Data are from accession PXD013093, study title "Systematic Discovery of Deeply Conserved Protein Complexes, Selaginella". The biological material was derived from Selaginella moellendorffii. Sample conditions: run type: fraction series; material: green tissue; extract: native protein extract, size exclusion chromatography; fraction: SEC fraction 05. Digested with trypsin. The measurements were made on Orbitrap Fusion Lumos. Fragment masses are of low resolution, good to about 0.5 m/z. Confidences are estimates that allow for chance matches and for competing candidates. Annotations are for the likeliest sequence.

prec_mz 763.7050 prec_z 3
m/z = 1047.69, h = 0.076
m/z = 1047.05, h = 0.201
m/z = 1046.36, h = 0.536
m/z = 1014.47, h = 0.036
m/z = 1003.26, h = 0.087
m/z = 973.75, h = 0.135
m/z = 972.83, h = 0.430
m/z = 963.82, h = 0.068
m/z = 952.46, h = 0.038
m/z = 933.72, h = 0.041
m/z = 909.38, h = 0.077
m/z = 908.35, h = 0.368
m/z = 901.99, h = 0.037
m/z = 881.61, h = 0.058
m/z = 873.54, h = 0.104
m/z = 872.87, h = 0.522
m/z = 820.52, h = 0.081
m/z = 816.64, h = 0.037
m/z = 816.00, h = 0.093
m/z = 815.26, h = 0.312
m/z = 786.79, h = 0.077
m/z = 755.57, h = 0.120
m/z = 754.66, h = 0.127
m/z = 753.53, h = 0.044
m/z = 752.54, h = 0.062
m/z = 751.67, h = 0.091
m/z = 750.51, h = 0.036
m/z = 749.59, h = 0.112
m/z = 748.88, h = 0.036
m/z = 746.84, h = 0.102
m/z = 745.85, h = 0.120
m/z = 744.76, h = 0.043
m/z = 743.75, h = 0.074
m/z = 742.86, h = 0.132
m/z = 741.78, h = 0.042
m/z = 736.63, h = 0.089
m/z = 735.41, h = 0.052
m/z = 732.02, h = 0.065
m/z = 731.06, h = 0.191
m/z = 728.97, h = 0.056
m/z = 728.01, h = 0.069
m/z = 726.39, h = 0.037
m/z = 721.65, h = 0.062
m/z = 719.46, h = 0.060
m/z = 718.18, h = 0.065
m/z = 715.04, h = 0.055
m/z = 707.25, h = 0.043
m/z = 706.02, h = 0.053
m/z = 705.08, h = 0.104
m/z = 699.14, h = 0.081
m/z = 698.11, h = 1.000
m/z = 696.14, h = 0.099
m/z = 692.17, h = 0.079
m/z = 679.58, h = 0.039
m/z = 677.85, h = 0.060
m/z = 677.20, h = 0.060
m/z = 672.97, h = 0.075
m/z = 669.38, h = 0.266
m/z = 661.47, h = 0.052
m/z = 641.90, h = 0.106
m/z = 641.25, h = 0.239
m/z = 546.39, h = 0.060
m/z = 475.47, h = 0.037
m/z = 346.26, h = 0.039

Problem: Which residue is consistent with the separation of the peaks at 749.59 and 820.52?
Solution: For a gap of 70.93, the match is alanine (A), with residue mass 71.04.

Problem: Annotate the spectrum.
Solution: y6 (749.59) | y7 (820.52) | y8 (933.72) | y11^2+ (641.25) | y12^2+ (705.08) | y13^2+ (786.79) | y14^2+ (815.26) | y15^2+ (872.87) | y16^2+ (908.35) | y17^2+ (972.83) | y18^2+ (1046.36) | y18^3+ (698.11) | y19^3+ (731.06) | b3 (346.26) | b4 (475.47) | b5 (546.39) | b6 (661.47) | b8 (881.61) | y12-H2O^2+ (696.14) | y6 M+1 (750.51)

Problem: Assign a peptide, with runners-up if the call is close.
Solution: {"VVM[Oxidation]EADGYQPHLIAPEQGYR": "99%"}

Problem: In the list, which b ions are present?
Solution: b3, b4, b5, b6 and b8.